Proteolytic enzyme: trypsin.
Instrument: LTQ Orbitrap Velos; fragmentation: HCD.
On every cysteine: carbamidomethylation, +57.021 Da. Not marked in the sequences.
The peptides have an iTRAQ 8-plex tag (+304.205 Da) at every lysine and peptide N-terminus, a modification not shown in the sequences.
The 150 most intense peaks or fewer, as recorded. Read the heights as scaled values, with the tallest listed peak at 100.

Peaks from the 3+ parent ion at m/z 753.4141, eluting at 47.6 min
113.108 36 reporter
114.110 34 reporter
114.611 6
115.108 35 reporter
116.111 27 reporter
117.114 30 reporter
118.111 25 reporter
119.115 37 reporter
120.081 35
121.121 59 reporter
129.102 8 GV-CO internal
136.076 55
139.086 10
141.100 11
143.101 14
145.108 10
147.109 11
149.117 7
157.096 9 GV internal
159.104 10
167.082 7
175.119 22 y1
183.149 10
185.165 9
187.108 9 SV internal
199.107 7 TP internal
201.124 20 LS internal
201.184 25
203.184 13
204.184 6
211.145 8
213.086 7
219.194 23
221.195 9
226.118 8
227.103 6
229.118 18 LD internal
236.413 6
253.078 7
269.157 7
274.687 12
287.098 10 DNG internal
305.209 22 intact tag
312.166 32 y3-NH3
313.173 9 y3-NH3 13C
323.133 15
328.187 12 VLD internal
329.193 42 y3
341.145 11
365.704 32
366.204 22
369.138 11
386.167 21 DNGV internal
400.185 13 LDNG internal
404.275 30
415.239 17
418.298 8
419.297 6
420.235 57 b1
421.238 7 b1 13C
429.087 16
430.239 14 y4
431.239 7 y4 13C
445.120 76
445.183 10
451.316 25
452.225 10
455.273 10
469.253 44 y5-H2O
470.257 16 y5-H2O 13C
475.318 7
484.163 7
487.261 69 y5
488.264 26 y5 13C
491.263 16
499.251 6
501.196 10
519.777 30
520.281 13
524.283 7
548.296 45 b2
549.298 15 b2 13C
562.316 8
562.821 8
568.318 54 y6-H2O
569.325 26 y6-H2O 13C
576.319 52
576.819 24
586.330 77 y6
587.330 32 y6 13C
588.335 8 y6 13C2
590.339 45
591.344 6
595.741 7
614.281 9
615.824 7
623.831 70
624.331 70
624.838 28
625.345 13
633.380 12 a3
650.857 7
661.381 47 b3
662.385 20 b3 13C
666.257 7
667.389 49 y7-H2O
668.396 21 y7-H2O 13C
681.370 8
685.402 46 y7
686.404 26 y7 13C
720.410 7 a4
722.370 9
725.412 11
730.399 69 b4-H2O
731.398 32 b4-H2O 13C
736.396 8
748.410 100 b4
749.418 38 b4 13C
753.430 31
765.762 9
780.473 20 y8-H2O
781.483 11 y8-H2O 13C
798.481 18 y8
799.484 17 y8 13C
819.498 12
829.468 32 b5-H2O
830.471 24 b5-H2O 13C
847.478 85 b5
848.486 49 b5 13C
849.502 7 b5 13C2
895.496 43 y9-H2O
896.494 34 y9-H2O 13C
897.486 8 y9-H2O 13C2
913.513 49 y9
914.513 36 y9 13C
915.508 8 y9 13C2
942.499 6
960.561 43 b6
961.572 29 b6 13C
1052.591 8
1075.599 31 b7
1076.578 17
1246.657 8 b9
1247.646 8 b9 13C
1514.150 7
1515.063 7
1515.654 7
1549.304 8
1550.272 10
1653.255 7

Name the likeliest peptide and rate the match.
* DQLSVLDNGVDIVVGTPGR: 99%

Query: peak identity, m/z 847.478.
m/z: 847.478 | Ion: b5 | Description: the first 5 residues (DQLSV), charge 1+

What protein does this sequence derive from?
ATP-dependent RNA helicase DDX1 (Ddx1, Q641Y8, Rattus norvegicus), residues 331 to 349.

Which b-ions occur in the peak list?
b1, b2, b3, b4, b5, b6, b7 and b9.